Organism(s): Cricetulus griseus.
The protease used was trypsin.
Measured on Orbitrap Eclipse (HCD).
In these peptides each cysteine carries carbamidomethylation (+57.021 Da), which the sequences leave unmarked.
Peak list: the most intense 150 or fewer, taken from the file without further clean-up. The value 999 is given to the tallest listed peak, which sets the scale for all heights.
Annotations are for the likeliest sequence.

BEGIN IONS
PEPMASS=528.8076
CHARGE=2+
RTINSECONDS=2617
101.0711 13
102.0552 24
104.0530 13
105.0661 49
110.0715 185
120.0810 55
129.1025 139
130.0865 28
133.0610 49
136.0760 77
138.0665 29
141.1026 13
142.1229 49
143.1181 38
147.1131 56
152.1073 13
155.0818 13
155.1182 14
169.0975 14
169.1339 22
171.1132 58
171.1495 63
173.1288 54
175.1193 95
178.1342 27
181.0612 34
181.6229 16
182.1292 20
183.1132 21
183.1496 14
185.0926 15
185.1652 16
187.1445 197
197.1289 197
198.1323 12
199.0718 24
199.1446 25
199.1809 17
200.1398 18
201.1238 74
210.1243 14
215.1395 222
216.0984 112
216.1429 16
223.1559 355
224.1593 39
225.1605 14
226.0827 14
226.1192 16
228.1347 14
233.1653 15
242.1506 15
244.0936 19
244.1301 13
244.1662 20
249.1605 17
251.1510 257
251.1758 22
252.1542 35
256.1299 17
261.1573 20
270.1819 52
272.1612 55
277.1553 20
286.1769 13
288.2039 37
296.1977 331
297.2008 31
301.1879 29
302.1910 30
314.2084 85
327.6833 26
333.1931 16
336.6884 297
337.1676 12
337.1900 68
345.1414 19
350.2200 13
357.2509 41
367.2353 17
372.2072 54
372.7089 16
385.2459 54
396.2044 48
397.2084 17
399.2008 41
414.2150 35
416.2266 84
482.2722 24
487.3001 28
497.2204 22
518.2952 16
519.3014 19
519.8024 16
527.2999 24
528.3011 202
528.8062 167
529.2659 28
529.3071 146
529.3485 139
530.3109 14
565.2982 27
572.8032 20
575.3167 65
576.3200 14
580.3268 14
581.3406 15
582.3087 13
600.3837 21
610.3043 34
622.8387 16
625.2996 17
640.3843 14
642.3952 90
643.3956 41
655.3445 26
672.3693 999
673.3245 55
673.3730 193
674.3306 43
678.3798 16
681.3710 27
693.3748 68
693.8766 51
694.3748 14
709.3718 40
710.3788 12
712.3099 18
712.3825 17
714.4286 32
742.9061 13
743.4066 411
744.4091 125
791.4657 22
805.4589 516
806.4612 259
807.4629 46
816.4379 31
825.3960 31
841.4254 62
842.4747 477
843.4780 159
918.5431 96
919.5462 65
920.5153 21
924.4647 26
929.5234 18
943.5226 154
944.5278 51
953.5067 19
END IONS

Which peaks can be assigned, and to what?
y1	175.1193
y4	518.2952
y5	575.3167
y6	672.3693
y6^2	336.6884
y7	743.4066
y7^2	372.2072
y8	842.4747
y9	943.5226
b2	215.1395
b3	314.2084
b4	385.2459
y6-NH3	655.3445
y6-H2O^2	327.6833
b2-H2O	197.1289
b3-H2O	296.1977
b4-H2O	367.2353
a2	187.1445
a4	357.2509
prec^2	528.8062
internal AP-CO	141.1026
internal VA-CO	143.1181
internal PG	155.0818
internal AP	169.0975
internal VA	171.1132
internal TV-CO	173.1288
internal TV-H2O	183.1132
internal TV	201.1238
internal APG	226.1192
internal PGT	256.1299
internal TVA	272.1612
Imm-E	102.0552
b2-H2O iso1	198.1323
b2 iso1	216.1429
b3-H2O iso1	297.2008
y6^2 iso1	337.1900
y7^2 iso1	372.7089
prec^2 iso1	529.3071
y5 iso1	576.3200
y6 iso1	673.3730
y7 iso1	744.4091
y8 iso1	843.4780
y9 iso1	944.5278

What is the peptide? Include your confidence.
  ITVAPGTLER (0.99)